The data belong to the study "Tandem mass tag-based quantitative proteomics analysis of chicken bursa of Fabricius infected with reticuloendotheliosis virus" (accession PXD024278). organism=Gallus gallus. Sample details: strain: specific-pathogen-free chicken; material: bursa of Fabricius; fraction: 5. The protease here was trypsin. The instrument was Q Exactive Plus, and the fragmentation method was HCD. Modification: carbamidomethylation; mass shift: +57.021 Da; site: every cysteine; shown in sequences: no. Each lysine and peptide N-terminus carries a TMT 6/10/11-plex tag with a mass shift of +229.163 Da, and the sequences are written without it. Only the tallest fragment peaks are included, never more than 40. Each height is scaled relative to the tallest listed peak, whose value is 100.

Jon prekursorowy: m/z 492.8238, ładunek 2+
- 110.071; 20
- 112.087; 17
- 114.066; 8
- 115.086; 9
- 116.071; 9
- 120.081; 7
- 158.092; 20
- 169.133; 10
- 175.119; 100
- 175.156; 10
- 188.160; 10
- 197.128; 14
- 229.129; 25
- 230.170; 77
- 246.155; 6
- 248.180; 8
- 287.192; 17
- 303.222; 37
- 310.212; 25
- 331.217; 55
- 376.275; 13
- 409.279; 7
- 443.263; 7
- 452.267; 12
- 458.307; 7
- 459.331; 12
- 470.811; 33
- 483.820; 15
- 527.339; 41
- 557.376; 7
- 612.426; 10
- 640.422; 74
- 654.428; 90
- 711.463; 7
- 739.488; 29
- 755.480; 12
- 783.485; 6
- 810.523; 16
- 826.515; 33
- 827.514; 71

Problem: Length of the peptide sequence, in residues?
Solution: 7 residues long.

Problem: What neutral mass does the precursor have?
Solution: From (m/z − 1.00728) × 2 we get 983.633 Da.

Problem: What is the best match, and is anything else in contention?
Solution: TPVLVAR (confidence 0.99)

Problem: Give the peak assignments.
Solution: 112.087 is imm R-NH3, 158.092 is y1-NH3, 169.133 is internal PV-CO, 175.119 is y1, 197.128 is internal PV, 229.129 is y2-NH3, 230.170 is tag ion, 246.155 is y2, 303.222 is a1, 310.212 is internal PVL, 331.217 is b1, 409.279 is internal PVLV, 458.307 is y4, 483.820 is p-H2O++, 527.339 is b3, 557.376 is y5, 612.426 is a4, 640.422 is b4, 654.428 is y6, 739.488 is b5, 810.523 is b6